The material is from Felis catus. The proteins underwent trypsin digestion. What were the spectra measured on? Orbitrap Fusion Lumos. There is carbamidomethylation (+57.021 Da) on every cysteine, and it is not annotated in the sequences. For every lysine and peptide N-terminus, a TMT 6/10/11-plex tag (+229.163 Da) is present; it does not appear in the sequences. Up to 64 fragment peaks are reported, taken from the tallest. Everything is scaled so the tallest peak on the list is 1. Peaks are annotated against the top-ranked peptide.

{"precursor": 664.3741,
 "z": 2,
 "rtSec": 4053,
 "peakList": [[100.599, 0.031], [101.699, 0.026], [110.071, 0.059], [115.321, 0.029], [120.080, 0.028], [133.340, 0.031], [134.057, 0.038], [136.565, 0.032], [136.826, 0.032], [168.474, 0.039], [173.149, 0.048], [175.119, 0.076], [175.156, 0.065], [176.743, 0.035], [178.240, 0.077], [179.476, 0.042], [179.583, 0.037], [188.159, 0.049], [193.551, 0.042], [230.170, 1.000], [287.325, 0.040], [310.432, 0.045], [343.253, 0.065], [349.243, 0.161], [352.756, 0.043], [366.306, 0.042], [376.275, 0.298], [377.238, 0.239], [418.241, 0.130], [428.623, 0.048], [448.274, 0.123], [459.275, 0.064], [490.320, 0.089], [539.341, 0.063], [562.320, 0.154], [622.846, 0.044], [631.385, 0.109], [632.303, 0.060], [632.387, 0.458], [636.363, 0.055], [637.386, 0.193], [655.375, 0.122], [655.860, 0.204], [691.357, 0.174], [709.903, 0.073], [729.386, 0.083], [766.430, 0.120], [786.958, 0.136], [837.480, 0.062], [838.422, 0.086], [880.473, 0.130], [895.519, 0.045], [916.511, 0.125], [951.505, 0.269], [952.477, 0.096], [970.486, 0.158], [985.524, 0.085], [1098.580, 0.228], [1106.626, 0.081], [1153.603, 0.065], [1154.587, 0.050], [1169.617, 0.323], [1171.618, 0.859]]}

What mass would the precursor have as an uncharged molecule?
It is 1326.734 Da, since (m/z − 1.00728) × 2 gives that value.

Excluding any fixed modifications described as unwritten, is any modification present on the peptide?
Negative.

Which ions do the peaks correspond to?
y1 376.28; y2 490.32; y3 637.39; y4 766.43; y5 880.47; y6 951.51; b1 377.24; b2 448.27; b3 562.32; b4 691.36; b5 838.42; b6 952.48; a1 349.24; precursor-H2O(2+) 655.38; precursor-NH3(2+) 655.86; imm(F) 120.08; whole tag 230.17

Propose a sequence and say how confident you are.
FANEFNK
Conf.: 99%

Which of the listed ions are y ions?
y1, y2, y3, y4, y5 and y6.

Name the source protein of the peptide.
AB hydrolase-1 domain-containing protein (BPHL, A0ABI7ZMW6), residues 278 to 284.

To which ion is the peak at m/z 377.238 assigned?
That peak, m/z 377.238, is b1: the first residue (F), charge 1+.

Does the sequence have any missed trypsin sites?
No missed sites.